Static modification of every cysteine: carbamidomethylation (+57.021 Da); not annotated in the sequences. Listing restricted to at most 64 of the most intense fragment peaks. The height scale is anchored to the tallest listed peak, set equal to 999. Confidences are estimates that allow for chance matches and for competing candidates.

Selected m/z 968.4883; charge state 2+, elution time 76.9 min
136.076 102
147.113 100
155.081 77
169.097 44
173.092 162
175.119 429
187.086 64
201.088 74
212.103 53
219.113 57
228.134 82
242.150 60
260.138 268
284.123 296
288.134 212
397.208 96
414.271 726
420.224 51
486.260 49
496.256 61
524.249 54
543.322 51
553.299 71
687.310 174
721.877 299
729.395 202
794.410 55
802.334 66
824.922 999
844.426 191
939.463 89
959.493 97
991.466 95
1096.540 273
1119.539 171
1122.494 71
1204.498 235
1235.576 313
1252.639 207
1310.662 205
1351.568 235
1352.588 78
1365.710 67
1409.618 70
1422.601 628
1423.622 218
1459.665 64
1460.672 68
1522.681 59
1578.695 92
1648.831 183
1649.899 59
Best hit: TWPGELGVHDDAMLPGLK 90%
Elemental formula: C87H134N22O26S
Share of listed intensity explained: 42%
Bond coverage: 8 of 17
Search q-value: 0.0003
Protein: Oxidoreductase, FAD/FMN-binding (MXAN_3389, Q1D6Y7)
Location: 68-85
Identified fragments: y16++ = 824.922, y4 = 414.271, internal PGE = 284.123, y10 = 1096.540, a2 = 260.138, b2 = 288.134, y12 = 1252.639, y16 = 1648.831, y1 = 147.113, y9 = 959.493, internal PGEL = 397.208, internal PGELGV = 553.299, b13 = 1409.618, y13 = 1365.710, b14 = 1522.681

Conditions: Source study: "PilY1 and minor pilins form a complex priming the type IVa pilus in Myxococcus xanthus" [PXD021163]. Biological source: Myxococcus xanthus DK 1622. Sample details: strain: DK1622 derivative. Enzyme: trypsin. Measured on Q Exactive.